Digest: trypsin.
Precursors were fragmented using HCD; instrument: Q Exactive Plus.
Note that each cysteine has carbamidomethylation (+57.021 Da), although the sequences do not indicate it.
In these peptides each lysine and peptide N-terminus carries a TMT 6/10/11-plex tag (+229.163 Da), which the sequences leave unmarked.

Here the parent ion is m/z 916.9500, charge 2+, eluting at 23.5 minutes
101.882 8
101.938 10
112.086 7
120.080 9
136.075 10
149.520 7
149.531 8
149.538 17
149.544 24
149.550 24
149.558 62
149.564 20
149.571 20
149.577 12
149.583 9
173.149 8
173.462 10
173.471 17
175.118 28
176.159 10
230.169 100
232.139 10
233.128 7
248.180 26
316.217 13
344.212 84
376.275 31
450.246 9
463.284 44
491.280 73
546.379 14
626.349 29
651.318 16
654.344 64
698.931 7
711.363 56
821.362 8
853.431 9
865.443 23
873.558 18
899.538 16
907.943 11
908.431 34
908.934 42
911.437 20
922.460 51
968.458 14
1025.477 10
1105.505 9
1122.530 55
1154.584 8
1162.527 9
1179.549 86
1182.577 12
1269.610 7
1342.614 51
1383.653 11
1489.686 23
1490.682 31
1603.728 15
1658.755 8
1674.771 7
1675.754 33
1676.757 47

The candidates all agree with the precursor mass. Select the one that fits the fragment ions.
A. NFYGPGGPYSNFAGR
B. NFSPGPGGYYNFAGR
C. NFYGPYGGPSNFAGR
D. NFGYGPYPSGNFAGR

Select A (NFYGPGGPYSNFAGR). The b and y ion matches total 20 for A, 10 for B, 17 for C and 14 for D.

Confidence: near certain, 99%
Annotated peaks:
230.169,whole tag
1179.549,y12
344.212,b1
491.280,b2
654.344,b3
711.363,b4
1122.530,y11
1342.614,y13
922.460,b7
463.284,a2
908.934,p-NH3^2 iso1
908.431,p-NH3^2
1490.682,y14 iso1
626.349,a3
175.118,y1
1489.686,y14
865.443,b6
911.437,y8
651.318,y6
968.458,y9
316.217,a1
1182.577,b9
907.943,p-H2O^2
1383.653,b11
1025.477,y10
232.139,y2
136.075,Y immonium
1162.527,y12-NH3
1105.505,y11-NH3
450.246,y4
120.080,F immonium
1154.584,a9
112.086,R-NH3 immonium
1269.610,b10